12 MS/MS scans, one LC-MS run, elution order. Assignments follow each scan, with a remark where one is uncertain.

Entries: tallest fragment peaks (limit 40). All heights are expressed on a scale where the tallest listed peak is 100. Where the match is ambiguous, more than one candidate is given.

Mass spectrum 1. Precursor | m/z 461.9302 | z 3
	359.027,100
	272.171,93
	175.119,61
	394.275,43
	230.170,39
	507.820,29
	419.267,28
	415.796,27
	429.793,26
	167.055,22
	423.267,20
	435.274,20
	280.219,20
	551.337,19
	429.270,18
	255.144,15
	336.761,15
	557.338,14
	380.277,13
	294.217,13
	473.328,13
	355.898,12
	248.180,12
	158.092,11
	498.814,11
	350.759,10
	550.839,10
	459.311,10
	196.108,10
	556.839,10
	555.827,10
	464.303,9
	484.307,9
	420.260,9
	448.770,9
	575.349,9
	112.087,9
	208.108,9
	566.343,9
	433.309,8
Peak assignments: 175.119 [y1 +R], 272.171 [y2 +P], 294.217 [b1^2 +(tmt)-K(tmt)], 350.759 [b2^2 +L], 394.275 [b3^2 +S], 429.793 [b4^2 +A], 158.092 [y1-NH3], 255.144 [y2-NH3], 464.303 [b5-H2O^2], 507.820 [b6-H3PO4^2], 429.270 [p-H3PO4^3], 112.087 [imm. R-NH3], 230.170 [whole tag]
First choice: (tmt)-K(tmt)LSASS(ph)PR (moderate) or (tmt)-K(tmt)LSAS(ph)SPR (very low)
From protein: Zinc finger MYND domain-containing protein 11 (ZMYND11, Q15326) | Position in protein: 442-449 | Measured neutral mass: 1382.769 Da

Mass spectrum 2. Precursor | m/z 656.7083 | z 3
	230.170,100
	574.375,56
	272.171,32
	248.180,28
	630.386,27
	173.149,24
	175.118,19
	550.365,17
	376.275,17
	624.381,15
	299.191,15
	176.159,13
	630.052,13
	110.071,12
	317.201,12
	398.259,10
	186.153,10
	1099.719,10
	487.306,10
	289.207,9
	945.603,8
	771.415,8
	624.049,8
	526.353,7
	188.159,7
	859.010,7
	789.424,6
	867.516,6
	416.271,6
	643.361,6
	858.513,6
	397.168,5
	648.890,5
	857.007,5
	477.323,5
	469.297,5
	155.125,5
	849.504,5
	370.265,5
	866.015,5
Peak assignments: 376.275 [y1 +K(tmt)], 477.323 [y2 +T], 574.375 [y3 +P], 1099.719 [y6 +PAK(tmt)], 550.365 [y6^2], 317.201 [b1 +(tmt)-S], 416.271 [b2 +V], 487.306 [b3 +A], 398.259 [b2-H2O], 469.297 [b3-H2O], 643.361 [b5-H3PO4], 771.415 [b6-H3PO4], 648.890 [b9-H3PO4^2], 289.207 [a1], 624.049 [p-H3PO4^3], 526.353 [internal-PAK(tmt)], 230.170 [whole tag], 624.381 [p-H3PO4^3 isotope]
First choice: (tmt)-SVAS(ph)SQPAK(tmt)PTK(tmt) (low) or (tmt)-SVASS(ph)QPAK(tmt)PTK(tmt) (low) or (tmt)-S(ph)VASSQPAK(tmt)PTK(tmt) (very low)
From protein: Tight junction protein 1 (TJP1, Q07157) | Position in protein: 175-186 | Measured neutral mass: 1967.103 Da

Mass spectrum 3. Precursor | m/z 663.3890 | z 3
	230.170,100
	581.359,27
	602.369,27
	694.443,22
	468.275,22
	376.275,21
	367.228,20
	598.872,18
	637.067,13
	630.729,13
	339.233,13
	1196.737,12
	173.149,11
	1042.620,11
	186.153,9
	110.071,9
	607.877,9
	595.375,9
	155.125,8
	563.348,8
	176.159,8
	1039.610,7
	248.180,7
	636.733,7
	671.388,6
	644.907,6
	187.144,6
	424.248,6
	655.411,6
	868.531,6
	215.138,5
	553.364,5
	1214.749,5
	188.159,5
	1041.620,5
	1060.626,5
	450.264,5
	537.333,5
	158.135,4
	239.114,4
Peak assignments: 376.275 [y1 +K(tmt)], 602.369 [y3 +PE], 367.228 [b1 +(tmt)-H], 468.275 [b2 +T], 581.359 [b3 +I], 694.443 [b4 +I], 671.388 [y4-H3PO4], 1196.737 [y7-H3PO4], 598.872 [y7-H3PO4^2], 655.411 [y8-H3PO4^2], 450.264 [b2-H2O], 563.348 [b3-H2O], 644.907 [b8-H3PO4^2], 339.233 [a1], 553.364 [a3], 630.729 [p-H3PO4^3], 187.144 [internal-TI-CO], 215.138 [internal-TI], 110.071 [imm. H], 230.170 [whole tag]
First choice: (tmt)-HTIIPAK(tmt)S(ph)PEK(tmt) (very high)
Elemental formula: C79[13C]12H154N18[15N]3O25P | Calculated mass: 1987.1476 Da | From protein: Myoferlin (MYOF, Q9NZM1) | Position in protein: 1908-1918 | Measured neutral mass: 1987.145 Da

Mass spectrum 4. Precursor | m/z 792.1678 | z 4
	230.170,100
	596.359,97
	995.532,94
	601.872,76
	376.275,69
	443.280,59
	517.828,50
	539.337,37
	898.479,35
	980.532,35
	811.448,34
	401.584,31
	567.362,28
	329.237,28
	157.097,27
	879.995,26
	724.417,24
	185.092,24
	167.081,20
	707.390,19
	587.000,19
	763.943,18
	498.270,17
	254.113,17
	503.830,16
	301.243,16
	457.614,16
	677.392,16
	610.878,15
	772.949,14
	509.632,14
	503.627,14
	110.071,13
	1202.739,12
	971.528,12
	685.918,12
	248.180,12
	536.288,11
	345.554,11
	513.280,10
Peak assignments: 376.275 [y1 +K(tmt)], 539.337 [y2 +Y], 596.359 [y3 +G], 724.417 [y4 +Q], 811.448 [y5 +S], 898.479 [y6 +S], 995.532 [y7 +P], 498.270 [y7^2], 329.237 [b1 +(tmt)-V], 443.280 [b2 +N], 677.392 [b4 +PH], 517.828 [b5^2 +K(tmt)], 345.554 [b5^3], 567.362 [b6^2 +V], 707.390 [y4-NH3], 1202.739 [b7-H3PO4], 601.872 [b7-H3PO4^2], 685.918 [b9-H3PO4^2], 772.949 [b11-H3PO4^2], 879.995 [b13-H3PO4^2], 980.532 [b15-H3PO4^2], 301.243 [a1], 157.097 [internal-PS-CO], 167.081 [internal-PS-H2O], 185.092 [internal-PS], 110.071 [imm. H], 230.170 [whole tag]
First choice: (tmt)-VNPHK(tmt)VS(ph)PASSVDSNIPSSQGYK(tmt) (high)
Elemental formula: C127[13C]12H225N33[15N]3O45P | Calculated mass: 3164.6476 Da | From protein: AF4/FMR2 family member 4 (AFF4, Q9UHB7) | Position in protein: 481-503 | Measured neutral mass: 3164.642 Da

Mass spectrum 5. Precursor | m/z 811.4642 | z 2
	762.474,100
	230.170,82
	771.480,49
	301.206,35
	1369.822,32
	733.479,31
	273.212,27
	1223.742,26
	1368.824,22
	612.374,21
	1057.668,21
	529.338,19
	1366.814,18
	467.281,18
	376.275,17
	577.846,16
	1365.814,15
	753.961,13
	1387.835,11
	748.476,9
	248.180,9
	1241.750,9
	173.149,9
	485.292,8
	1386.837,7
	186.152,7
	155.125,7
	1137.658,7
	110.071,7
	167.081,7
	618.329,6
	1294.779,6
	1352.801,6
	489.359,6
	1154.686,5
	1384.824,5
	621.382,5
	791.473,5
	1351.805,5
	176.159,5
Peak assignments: 376.275 [y1 +K(tmt)], 489.359 [y2 +L], 733.479 [y4 +PF], 1057.668 [y7 +PAR], 529.338 [y7^2], 301.206 [b1 +(tmt)-A], 1223.742 [y9-H3PO4], 612.374 [y9-H3PO4^2], 467.281 [b3-H3PO4], 791.473 [b6-H3PO4], 273.212 [a1], 762.474 [p-H3PO4^2], 230.170 [whole tag]
First choice: (tmt)-APS(ph)PARPFLK(tmt) (very high)
Elemental formula: C67[13C]8H123N16[15N]2O19P | Calculated mass: 1620.9159 Da | From protein: Microtubule cross-linking factor 1 (MTCL1, Q9Y4B5) | Position in protein: 41-50 | Measured neutral mass: 1620.914 Da

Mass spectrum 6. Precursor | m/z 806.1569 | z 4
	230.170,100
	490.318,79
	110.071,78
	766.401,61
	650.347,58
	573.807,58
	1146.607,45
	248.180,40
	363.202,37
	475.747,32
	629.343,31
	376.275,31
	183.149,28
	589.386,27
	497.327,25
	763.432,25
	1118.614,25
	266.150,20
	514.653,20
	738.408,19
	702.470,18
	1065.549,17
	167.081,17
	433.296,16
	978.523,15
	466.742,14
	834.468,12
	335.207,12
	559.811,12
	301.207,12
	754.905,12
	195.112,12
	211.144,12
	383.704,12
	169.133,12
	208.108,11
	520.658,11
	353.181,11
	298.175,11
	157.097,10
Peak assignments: 376.275 [y1 +K(tmt)], 433.296 [y2 +G], 490.318 [y3 +G], 650.347 [y4 +C(cam)], 763.432 [y5 +L], 834.468 [y6 +A], 978.523 [y8 +GS], 1065.549 [y9 +S], 629.343 [b5], 766.401 [b6 +H], 383.704 [b6^2], 475.747 [b8^2 +PS], 1146.607 [b10 +PV], 573.807 [b10^2], 754.905 [b14^2], 466.742 [b8-H2O^2], 738.408 [a6], 1118.614 [a10], 183.149 [internal-PL-CO], 195.112 [internal-PP], 211.144 [internal-PL], 266.150 [internal-PPA], 298.175 [internal-PLS], 353.181 [internal-PPAS], 363.202 [internal-PPPA], 110.071 [imm. H], 230.170 [whole tag]
First choice: (tmt)-GGPTSHPSPVPPPASSPS(ph)PLSGSALC(cam)GGK(tmt) (low) or (tmt)-GGPTSHPSPVPPPASS(ph)PSPLSGSALC(cam)GGK(tmt) (low) or (tmt)-GGPTSHPSPVPPPAS(ph)SPSPLSGSALC(cam)GGK(tmt) (very low)
From protein: Transcription initiation factor TFIID subunit 6 (TAF6, P49848) | Position in protein: 619-647 | Measured neutral mass: 3220.598 Da

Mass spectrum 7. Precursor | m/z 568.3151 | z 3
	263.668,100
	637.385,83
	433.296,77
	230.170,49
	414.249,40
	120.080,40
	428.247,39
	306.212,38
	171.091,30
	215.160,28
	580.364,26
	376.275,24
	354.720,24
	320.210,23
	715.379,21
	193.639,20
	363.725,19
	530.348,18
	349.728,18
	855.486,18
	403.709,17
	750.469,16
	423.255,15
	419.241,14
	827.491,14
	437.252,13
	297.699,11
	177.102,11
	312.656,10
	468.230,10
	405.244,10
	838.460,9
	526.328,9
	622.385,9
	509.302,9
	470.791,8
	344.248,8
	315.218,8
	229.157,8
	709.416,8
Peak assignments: 376.275 [y1 +K(tmt)], 433.296 [y2 +G], 580.364 [y3 +F], 637.385 [y4 +G], 750.469 [y5 +I], 193.639 [b1^2 +(tmt)-R], 229.157 [b2^2 +A], 312.656 [b3^2 +S(ph)], 526.328 [b3-H3PO4], 263.668 [b3-H3PO4^2], 320.210 [b4-H3PO4^2], 363.725 [b5-H3PO4^2], 403.709 [b5-H2O^2], 855.486 [b6-H3PO4], 428.247 [b6-H3PO4^2], 468.230 [b6-H2O^2], 120.080 [imm. F], 230.170 [whole tag]
First choice: (tmt)-RAS(ph)LSEIGFGK(tmt) (very high)
Elemental formula: C67[13C]8H126N17[15N]2O23P | Calculated mass: 1701.9221 Da | From protein: Cyclin-dependent kinase 17 (CDK17, Q00537) | Position in protein: 178-188 | Measured neutral mass: 1701.923 Da

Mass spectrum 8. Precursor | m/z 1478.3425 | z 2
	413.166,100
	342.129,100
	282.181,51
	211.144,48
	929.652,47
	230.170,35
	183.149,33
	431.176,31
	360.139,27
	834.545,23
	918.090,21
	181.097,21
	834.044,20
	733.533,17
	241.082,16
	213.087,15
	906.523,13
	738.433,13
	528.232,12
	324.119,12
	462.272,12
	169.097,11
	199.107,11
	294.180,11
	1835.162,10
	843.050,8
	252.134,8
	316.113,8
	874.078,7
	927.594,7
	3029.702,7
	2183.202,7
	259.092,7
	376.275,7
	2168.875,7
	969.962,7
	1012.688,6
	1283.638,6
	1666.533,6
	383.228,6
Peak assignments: 376.275 [y1 +K(tmt)], 733.533 [y2 +K(tmt)], 929.652 [y4 +PV], 259.092 [b2 +(ac)-SE], 360.139 [b3 +T], 431.176 [b4 +A], 528.232 [b5 +P], 1012.688 [y5-H3PO4], 1835.162 [y11-H3PO4], 918.090 [y11-H3PO4^2], 241.082 [b2-H2O], 342.129 [b3-H2O], 413.166 [b4-H2O], 169.097 [internal-AP], 181.097 [internal-PT-H2O], 183.149 [internal-PL-CO], 199.107 [internal-PT], 211.144 [internal-PL], 282.181 [internal-APL], 383.228 [internal-TAPL], 230.170 [whole tag]
First choice: (ac)-SETAPLAPTIPAPAEK(tmt)T(ph)PVK(tmt)K(tmt) (high)
Elemental formula: C123[13C]12H227N27[15N]3O40P | Calculated mass: 2954.6702 Da | From protein: Histone H1.3 (H1-3, P16402) | Position in protein: 2-22 | Measured neutral mass: 2954.670 Da

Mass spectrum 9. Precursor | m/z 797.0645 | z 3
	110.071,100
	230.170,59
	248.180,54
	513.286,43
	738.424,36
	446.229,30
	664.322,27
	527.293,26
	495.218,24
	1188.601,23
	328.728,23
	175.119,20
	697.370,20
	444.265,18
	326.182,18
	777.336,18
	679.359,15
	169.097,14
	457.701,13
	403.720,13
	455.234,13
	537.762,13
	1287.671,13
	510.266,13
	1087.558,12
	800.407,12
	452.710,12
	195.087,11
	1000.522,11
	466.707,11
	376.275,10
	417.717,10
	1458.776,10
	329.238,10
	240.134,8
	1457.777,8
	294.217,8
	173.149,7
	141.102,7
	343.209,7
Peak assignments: 175.119 [y1 +R], 343.209 [y3 +PA], 527.293 [y5 +PS], 800.407 [y7 +C(cam)I], 1000.522 [y9 +SL], 1087.558 [y10 +S], 1188.601 [y11 +T], 1287.671 [y12 +V], 1457.777 [y14 +GL], 329.238 [b1 +(tmt)-V], 444.265 [b2 +D], 466.707 [b6^2], 495.218 [b7^2 +G], 326.182 [y3-NH3], 510.266 [y5-NH3], 513.286 [b3-H3PO4], 697.370 [b5-H3PO4], 777.336 [b5-H2O], 417.717 [b6-H3PO4^2], 457.701 [b6-H2O^2], 446.229 [b7-H3PO4^2], 141.102 [internal-PA-CO], 169.097 [internal-PA], 195.087 [internal-HG], 110.071 [imm. H], 230.170 [whole tag], 1458.776 [y14 isotope]
First choice: (tmt)-VDS(ph)PSHGLVTSSLC(cam)IPSPAR (very high)
Elemental formula: C96[13C]4H167N27[15N]O35PS | Calculated mass: 2388.1712 Da | From protein: Death domain-associated protein 6 (DAXX, Q9UER7) | Position in protein: 686-705 | Measured neutral mass: 2388.172 Da

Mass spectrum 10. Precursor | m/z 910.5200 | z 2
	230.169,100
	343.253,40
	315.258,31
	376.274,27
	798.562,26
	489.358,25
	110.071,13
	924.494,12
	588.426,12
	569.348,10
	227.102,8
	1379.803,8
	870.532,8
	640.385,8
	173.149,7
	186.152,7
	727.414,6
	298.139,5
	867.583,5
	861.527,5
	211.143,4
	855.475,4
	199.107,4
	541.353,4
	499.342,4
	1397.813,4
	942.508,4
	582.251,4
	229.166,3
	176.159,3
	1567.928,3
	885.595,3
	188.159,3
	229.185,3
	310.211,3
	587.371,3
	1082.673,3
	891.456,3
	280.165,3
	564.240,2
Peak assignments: 376.274 [y1 +K(tmt)], 489.358 [y2 +L], 588.426 [y3 +V], 798.562 [y5 +PL], 343.253 [b1 +(tmt)-L], 569.348 [b3 +PE], 640.385 [b4 +A], 727.414 [b5 +S], 855.475 [b6 +Q], 867.583 [y6-H3PO4], 1082.673 [y8-H3PO4], 1379.803 [y11-H3PO4], 924.494 [b7-H3PO4], 315.258 [a1], 541.353 [a3], 861.527 [p-H3PO4^2], 199.107 [internal-PE-CO], 211.143 [internal-PL], 227.102 [internal-PE], 298.139 [internal-PEA], 310.211 [internal-PLV], 230.169 [whole tag]
First choice: (tmt)-LPEASQS(ph)PLVLK(tmt) (very high)
Elemental formula: C74[13C]8H141N16[15N]2O25P | Calculated mass: 1819.0262 Da | From protein: Metastasis-associated protein MTA1 (MTA1, Q13330) | Position in protein: 516-527 | Measured neutral mass: 1819.025 Da

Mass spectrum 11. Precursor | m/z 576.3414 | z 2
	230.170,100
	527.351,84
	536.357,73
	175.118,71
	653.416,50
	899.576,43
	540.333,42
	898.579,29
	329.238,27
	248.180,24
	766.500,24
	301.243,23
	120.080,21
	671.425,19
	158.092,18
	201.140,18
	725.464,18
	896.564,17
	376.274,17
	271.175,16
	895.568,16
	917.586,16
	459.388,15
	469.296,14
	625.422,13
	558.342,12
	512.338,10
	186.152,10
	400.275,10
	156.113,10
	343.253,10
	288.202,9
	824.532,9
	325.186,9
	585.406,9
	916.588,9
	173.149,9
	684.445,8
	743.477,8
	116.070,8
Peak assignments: 175.118 [y1 +R], 288.202 [y2 +I], 585.406 [y5 +ALL], 343.253 [b1 +(tmt)-L], 400.275 [b2 +G], 158.092 [y1-NH3], 271.175 [y2-NH3], 469.296 [b3-H3PO4], 540.333 [b4-H3PO4], 653.416 [b5-H3PO4], 766.500 [b6-H3PO4], 527.351 [p-H3PO4^2], 230.170 [whole tag]
First choice: (tmt)-LGS(ph)ALLIR (very high)
Elemental formula: C46[13C]4H92N12[15N]O15P | Calculated mass: 1150.6678 Da | From protein: Collagen alpha-1(XIX) chain (COL19A1, Q14993) | Position in protein: 79-86 | Measured neutral mass: 1150.668 Da

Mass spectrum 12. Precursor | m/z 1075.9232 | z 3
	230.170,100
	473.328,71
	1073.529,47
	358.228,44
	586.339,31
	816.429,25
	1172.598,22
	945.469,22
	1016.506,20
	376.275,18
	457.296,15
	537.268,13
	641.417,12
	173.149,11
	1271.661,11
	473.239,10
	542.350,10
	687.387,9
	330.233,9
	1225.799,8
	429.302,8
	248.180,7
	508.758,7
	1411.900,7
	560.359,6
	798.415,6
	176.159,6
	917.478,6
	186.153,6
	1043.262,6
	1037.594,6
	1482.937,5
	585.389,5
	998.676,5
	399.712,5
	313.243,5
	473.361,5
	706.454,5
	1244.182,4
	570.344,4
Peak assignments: 376.275 [y1 +K(tmt)], 473.328 [y2 +P], 358.228 [b1 +(tmt)-Q], 457.296 [b2 +V], 586.339 [b3 +E], 687.387 [b4 +T], 816.429 [b5 +E], 945.469 [b6 +E], 1016.506 [b7 +A], 1073.529 [b8 +G], 1172.598 [b9 +V], 1271.661 [b10 +V], 1244.182 [b20^2], 542.350 [y3-H3PO4], 641.417 [y4-H3PO4], 998.676 [y5-H3PO4], 1225.799 [y7-H3PO4], 1411.900 [y9-H3PO4], 706.454 [y9-H3PO4^2], 1482.937 [y10-H3PO4], 798.415 [b5-H2O], 330.233 [a1], 429.302 [a2], 917.478 [a6], 1043.262 [p-H3PO4^3], 585.389 [internal-NLK(tmt)], 230.170 [whole tag]
First choice: (tmt)-QVETEEAGVVTTATASVNLK(tmt)VS(ph)PK(tmt) (very high)
Elemental formula: C129[13C]12H241N31[15N]3O48P | Calculated mass: 3224.7514 Da | From protein: PC4 and SFRS1-interacting protein (PSIP1, O75475) | Position in protein: 156-179 | Measured neutral mass: 3224.748 Da

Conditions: Sample from Homo sapiens. Enzyme: trypsin. MS/MS acquired on Q Exactive.